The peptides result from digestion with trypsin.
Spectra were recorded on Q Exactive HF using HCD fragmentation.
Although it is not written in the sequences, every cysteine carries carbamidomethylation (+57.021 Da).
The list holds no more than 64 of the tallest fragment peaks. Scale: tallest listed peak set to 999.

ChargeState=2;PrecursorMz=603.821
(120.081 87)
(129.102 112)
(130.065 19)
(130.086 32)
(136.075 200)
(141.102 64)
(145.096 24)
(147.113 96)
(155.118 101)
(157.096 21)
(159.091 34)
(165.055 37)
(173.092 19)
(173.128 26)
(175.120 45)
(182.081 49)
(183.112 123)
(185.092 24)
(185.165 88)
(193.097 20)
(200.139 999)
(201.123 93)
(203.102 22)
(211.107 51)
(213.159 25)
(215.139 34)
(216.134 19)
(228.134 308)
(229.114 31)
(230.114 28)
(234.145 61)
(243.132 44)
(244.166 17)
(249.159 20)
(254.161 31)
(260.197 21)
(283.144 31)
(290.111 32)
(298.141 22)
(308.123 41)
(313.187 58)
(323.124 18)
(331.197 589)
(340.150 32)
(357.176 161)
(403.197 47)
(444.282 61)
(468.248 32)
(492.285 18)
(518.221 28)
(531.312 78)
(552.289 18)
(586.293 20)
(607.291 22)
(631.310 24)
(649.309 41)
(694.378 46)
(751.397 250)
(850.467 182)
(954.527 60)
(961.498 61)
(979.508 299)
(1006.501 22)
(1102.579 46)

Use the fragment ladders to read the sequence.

The uncharged mass of the precursor at m/z 603.821 (2+) is 1205.627 Da.

Here is the y series, read from the C-terminus and starting from water plus a proton (19.018):
y1 147.113: +128.095 = K
y2 234.145: +87.032 = S
y3 331.197: +97.052 = P
y4 444.282: +113.085 = L/I
y5 531.312: +87.030 = S
y6 694.378: +163.066 = Y
y7 751.397: +57.019 = G
y8 850.467: +99.070 = V
y9 979.508: +129.041 = E
Delta mass, final y ion to intact peptide (MH+): 227.13 = possibly A + R, or L/I + N, or Q + V

For the b series, read from the N-terminus and start from a proton (1.007):
b2 228.134: +227.127 = possibly A + R, or L/I + N, or Q + V
b3 357.176: +129.042 = E

Sequence with mass gaps: [227.127]EVGYSLPSK. Each L may be isoleucine.

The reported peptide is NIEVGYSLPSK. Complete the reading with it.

NI accounts for the 227.127 gap (calc. 227.127).
The whole peptide comes to 1205.629 Da, against 1205.627 measured.

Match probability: 0.99
Assigned peaks: 200.139 a2, 331.197 y3, 228.134 b2, 979.508 y9, 751.397 y7, 136.075 Y immonium, 850.467 y8, 357.176 b3, 183.112 internal SL-H2O, 129.102 y1-H2O, 147.113 y1, 201.123 internal SL, 531.312 y5, 961.498 y9-H2O, 444.282 y4, 234.145 y2, 313.187 y3-H2O, 211.107 b2-NH3, 694.378 y6, 243.132 internal IE, 308.123 internal GYS, 215.139 internal IE-CO, 340.150 b3-NH3, 290.111 internal GYS-H2O, 130.086 y1-NH3, 173.128 internal SL-CO, 185.092 internal PS, 157.096 internal VG, 216.134 y2-H2O